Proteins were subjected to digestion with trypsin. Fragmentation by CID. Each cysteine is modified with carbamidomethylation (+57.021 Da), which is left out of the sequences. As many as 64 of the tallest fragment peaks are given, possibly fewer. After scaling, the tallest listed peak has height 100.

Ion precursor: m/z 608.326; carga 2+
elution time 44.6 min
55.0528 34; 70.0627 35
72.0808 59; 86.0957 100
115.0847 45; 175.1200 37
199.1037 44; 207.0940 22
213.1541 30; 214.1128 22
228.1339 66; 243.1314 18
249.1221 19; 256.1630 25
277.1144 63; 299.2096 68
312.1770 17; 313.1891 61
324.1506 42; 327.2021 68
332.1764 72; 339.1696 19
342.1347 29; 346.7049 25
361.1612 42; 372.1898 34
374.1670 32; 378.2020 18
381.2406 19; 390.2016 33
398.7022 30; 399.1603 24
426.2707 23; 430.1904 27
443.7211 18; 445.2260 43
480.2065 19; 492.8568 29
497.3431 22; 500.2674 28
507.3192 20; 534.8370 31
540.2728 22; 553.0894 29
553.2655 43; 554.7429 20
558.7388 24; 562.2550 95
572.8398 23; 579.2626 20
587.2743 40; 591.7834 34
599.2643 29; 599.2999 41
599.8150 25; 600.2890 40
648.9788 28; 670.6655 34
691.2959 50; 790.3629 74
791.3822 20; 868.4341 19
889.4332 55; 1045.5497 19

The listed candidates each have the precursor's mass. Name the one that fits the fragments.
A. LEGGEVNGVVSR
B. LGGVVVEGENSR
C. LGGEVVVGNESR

Answer: B
Matches among the b and y ions: 2 for A, 9 for B and 3 for C.

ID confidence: probable
Ions assigned:
72.0808	imm V
86.0957	imm L/I
175.1200	y1
228.1339	b3
256.1630	int(GVV)
299.2096	a4
313.1891	int(GGVV)
327.2021	b4
426.2707	b5
445.2260	y8(2+)
507.3192	b6-H2O
562.2550	y5
599.8150	prec-NH3(2+)
691.2959	y6
790.3629	y7
889.4332	y8